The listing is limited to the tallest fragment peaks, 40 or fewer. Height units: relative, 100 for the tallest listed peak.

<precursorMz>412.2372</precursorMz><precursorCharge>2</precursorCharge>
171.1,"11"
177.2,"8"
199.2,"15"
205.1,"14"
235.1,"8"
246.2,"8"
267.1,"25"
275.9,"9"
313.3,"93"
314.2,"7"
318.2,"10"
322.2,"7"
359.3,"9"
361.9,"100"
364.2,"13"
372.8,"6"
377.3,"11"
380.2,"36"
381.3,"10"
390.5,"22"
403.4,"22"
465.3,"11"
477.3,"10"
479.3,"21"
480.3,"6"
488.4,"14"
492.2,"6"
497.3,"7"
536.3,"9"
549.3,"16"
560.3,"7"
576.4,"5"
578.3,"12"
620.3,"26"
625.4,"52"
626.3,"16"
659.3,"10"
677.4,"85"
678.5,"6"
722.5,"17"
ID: TPHEIVK - high, 99%
Monoisotopic mass: 822.4600 Da
Precursor mass error: -0.1 ppm
Intensity explained: 62%
Bonds covered: 6 of 6
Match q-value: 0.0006
Order not shown by the fragments: none
What each peak is: 246.2 y2, 359.3 y3, 488.4 y4, 625.4 y5, 313.3 y5^2+, 722.5 y6, 361.9 y6^2+, 199.2 b2, 465.3 b4, 578.3 b5, 677.4 b6, 318.2 b3-H2O, 560.3 b5-H2O, 171.1 a2, 403.4 precursor-H2O^2+, 626.3 y5 isotope, 678.5 b6 isotope

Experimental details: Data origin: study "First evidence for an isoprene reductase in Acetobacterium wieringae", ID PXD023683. Sample conditions: organism: enrichment culture (Acetobacterium wieringae and Comamonas sp.); material: cells; medium: H2/bicarbonate minimal medium; treatment: no isoprene; time: 10 days. Proteolytic enzyme: trypsin. Mass spectrometer Orbitrap Fusion Lumos, fragmentation HCD. Expect fragment mass errors of up to 0.5 m/z.